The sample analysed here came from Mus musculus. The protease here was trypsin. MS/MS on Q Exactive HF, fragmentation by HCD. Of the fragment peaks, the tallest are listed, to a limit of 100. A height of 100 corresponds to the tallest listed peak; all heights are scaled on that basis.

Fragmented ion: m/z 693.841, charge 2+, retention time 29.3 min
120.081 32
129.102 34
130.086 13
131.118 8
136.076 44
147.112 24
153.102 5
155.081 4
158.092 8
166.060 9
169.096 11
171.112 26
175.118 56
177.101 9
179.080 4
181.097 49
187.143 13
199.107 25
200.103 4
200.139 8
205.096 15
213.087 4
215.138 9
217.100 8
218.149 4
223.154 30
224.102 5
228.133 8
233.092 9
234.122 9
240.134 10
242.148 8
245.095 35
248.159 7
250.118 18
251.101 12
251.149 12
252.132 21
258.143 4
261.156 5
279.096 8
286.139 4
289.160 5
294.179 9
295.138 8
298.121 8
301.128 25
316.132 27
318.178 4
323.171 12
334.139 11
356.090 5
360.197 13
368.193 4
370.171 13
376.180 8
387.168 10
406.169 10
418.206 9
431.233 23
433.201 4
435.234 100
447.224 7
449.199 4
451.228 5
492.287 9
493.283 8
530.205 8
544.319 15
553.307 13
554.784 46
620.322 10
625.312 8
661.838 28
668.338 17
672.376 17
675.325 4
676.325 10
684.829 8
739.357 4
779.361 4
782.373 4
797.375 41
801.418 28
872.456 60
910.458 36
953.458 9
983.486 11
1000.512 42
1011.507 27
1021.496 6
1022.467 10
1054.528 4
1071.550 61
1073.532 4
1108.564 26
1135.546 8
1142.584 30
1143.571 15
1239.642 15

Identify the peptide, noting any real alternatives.
1. M[Oxidation]PAAQAEQLAANR (almost certain, 99%)

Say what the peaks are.
1071.550	y10+
872.456	y8+
175.118	y1+
181.097	b2-CH4SO+
1000.512	y9+
245.095	b2+
1142.584	y11+
661.838	precursor-CH4SO++
801.418	y7+
316.132	b3+
431.233	y4+
252.132	b3-CH4SO+
672.376	y6+
1239.642	y12+
544.319	y5+
360.197	y3+
323.171	b4-CH4SO+
983.486	y9-NH3+
240.134	int. PAA
620.322	y12++
387.168	b4+
158.092	y1-NH3+
217.100	a2+
684.829	precursor-H2O++
298.121	b3-H2O+
451.228	b5-CH4SO+
289.160	y2+
779.361	b8-CH4SO+
368.193	int. PAAQ
1054.528	y10-NH3+

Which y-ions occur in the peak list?
y1, y2, y3, y4, y5, y6, y7, y8, y9, y10, y11 and y12.

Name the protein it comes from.
OTU domain-containing protein 6A (Otud6a, Q6IE21), residues 114 to 126.

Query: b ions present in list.
b2, b3 and b4.